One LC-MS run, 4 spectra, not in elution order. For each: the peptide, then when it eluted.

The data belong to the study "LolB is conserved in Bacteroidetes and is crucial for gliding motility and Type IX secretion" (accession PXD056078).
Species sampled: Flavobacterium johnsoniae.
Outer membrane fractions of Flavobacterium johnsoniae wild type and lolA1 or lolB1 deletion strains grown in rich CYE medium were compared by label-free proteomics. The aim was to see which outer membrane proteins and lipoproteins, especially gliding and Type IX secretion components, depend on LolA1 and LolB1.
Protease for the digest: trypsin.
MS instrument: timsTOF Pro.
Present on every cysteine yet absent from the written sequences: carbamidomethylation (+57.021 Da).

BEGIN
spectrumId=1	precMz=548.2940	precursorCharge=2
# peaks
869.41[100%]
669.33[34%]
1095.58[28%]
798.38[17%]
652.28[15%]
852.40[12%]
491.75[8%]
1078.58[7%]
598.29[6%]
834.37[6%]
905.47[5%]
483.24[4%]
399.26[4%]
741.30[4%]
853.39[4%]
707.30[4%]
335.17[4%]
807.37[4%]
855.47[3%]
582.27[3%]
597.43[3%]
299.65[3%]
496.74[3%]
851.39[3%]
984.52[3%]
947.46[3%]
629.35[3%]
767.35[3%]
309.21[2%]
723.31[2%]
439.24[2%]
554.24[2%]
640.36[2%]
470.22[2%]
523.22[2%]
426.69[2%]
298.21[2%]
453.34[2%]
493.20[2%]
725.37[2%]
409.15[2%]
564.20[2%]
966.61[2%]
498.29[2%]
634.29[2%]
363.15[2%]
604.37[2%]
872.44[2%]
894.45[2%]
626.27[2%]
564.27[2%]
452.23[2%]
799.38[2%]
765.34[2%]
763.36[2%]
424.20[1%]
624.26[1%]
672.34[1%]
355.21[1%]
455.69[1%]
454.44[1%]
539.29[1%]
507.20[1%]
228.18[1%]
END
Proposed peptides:
  LLAEAENHAK (prob. 0.99)
Peak labels: 869.41 y(8) | 669.33 y(6) | 1095.58 precursor | 491.75 y(9)^2 | 598.29 y(5) | 335.17 y(6)^2 | 299.65 y(5)^2 | 426.69 y(8)-NH3^2 | 298.21 b(3) | 498.29 b(5) | 452.23 y(4)-NH3 | 355.21 y(3) | 539.29 precursor-H2O^2
RT: 12.9 min

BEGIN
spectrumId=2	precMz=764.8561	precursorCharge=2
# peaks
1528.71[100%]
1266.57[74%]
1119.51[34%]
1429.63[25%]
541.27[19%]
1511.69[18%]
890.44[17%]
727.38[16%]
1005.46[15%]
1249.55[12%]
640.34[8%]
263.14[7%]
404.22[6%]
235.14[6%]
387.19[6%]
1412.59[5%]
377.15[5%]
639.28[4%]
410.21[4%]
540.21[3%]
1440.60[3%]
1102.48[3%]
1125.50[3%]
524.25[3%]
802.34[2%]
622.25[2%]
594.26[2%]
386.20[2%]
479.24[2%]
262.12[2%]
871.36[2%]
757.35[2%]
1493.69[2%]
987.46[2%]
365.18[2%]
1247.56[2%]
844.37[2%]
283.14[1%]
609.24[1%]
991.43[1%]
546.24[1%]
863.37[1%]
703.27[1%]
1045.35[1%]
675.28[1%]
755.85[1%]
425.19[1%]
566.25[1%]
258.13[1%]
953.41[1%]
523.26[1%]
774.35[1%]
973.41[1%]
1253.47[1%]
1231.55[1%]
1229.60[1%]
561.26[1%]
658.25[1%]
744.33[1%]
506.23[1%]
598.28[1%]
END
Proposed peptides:
  VYFNDYSVHQEK (prob. 0.99)
Peak labels: 1528.71 precursor | 1266.57 y(10) | 1119.51 y(9) | 1429.63 y(11) | 541.27 y(4) | 890.44 y(7) | 727.38 y(6) | 1005.46 y(8) | 1249.55 y(10)-NH3 | 640.34 y(5) | 263.14 b(2) | 404.22 y(3) | 235.14 a(2) | 387.19 y(3)-NH3 | 1412.59 y(11)-NH3 | 377.15 internal FND | 639.28 b(5) | 410.21 b(3) | 540.21 internal YFND | 1102.48 y(9)-NH3 | 1125.50 b(9) | 524.25 b(4) | 802.34 b(6) | 622.25 b(5)-NH3 | 386.20 y(3)-H2O | 871.36 b(7)-H2O | 987.46 y(8)-H2O | 755.85 precursor-H2O^2 | 523.26 y(4)-H2O
RT: 23.2 min

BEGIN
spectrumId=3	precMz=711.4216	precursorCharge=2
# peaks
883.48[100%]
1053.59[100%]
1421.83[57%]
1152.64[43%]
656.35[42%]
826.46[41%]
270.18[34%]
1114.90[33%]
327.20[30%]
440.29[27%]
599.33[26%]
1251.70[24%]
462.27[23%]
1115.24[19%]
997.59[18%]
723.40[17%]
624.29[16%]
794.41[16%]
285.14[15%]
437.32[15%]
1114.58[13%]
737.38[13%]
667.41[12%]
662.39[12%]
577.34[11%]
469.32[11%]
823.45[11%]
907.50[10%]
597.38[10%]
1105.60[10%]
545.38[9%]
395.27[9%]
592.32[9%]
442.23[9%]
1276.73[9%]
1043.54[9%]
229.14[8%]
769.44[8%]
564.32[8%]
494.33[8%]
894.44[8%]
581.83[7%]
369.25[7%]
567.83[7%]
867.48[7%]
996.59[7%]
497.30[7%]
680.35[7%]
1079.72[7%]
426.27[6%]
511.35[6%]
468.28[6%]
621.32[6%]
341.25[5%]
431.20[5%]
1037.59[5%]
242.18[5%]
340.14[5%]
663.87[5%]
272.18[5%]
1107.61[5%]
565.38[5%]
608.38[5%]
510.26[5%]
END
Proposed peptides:
  VAVVGLGGLGHMAIK (prob. 0.99)
Peak labels: 883.48 y(9) | 1053.59 y(11) | 1421.83 precursor | 1152.64 y(12) | 656.35 y(6) | 826.46 y(8) | 270.18 b(3) | 327.20 internal AVVG | 599.33 y(5) | 1251.70 y(13) | 462.27 y(4) | 769.44 y(7) | 581.83 b(13)^2 | 369.25 b(4) | 426.27 b(5) | 242.18 a(3)
RT: 39.9 min

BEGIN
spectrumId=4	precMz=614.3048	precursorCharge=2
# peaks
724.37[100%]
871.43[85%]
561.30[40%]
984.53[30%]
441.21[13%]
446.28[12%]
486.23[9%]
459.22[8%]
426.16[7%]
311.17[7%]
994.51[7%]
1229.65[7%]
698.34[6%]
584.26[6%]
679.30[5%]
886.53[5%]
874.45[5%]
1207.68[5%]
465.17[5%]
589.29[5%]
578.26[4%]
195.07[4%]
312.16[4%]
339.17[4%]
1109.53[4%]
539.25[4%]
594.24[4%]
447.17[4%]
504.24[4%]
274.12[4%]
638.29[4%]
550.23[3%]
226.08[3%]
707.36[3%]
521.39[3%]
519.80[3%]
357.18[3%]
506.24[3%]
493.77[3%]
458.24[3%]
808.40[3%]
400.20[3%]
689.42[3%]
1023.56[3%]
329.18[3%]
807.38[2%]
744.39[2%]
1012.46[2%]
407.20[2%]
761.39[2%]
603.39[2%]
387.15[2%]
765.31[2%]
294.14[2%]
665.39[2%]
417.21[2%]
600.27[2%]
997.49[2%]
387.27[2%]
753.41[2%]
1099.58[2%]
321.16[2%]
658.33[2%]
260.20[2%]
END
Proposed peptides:
  ENLFYDWLK (prob. 0.99)
Peak labels: 724.37 y(5) | 871.43 y(6) | 561.30 y(4) | 984.53 y(7) | 446.28 y(3) | 486.23 b(4)-H2O | 426.16 internal FYD | 465.17 internal YDW | 578.26 internal YDWL | 339.17 b(3)-H2O | 539.25 internal LFYD | 504.24 b(4) | 226.08 b(2)-H2O | 357.18 b(3) | 329.18 a(3) | 765.31 b(6)-NH3 | 260.20 y(2)
RT: 51.9 min